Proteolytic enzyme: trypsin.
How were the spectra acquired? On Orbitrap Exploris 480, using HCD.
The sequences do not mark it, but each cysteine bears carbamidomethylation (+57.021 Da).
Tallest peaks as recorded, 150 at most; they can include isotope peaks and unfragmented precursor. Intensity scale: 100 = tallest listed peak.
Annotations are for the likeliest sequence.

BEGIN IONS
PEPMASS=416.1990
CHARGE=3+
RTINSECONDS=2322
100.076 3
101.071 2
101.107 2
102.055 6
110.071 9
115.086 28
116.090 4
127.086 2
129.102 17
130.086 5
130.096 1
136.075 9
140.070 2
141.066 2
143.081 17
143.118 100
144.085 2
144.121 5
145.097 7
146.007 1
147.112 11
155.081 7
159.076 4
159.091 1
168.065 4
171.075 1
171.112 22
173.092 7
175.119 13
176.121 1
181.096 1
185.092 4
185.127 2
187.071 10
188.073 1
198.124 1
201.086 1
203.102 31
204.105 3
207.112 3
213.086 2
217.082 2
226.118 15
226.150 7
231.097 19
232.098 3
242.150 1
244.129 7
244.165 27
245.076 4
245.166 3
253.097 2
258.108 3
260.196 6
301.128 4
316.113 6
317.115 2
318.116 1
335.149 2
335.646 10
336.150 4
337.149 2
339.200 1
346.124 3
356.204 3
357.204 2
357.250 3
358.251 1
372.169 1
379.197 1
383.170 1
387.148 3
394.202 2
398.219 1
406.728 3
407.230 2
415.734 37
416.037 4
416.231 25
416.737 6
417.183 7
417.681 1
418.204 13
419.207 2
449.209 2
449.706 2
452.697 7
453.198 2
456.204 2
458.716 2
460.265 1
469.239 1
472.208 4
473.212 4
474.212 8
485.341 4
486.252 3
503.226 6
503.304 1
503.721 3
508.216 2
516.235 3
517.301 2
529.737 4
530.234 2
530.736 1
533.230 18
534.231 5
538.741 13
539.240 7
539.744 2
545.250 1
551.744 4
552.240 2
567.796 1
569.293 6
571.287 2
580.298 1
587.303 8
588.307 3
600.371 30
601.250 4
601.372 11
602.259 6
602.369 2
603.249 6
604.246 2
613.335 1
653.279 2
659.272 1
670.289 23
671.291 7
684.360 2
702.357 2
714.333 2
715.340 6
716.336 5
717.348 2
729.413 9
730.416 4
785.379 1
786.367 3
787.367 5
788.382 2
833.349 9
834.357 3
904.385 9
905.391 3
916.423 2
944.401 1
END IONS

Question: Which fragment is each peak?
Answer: 175.119 y1, 181.096 y3++, 418.204 y4, 533.230 y5, 670.289 y6, 335.646 y6++, 833.349 y7, 904.385 y8, 452.697 y8++, 503.226 y9++, 538.741 y10++, 171.112 b2, 242.150 b3, 529.737 y10-H2O++, 143.118 a2, 226.118 internal-ATA-H2O, 244.129 internal-ATA, 372.169 internal-AYH, 473.212 internal-TAYH, 110.071 H immonium, 136.075 Y immonium, 144.121 a2 13C, 176.121 y1 13C, 336.150 y6++ 13C, 419.207 y4 13C, 453.198 y8++ 13C, 530.234 y10-H2O++ 13C, 530.736 y10-H2O++ 13C2, 534.231 y5 13C, 539.240 y10++ 13C, 539.744 y10++ 13C2, 671.291 y6 13C, 834.357 y7 13C, 905.391 y8 13C

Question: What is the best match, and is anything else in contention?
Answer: GIATAYHDGADR
Est. probability: 99%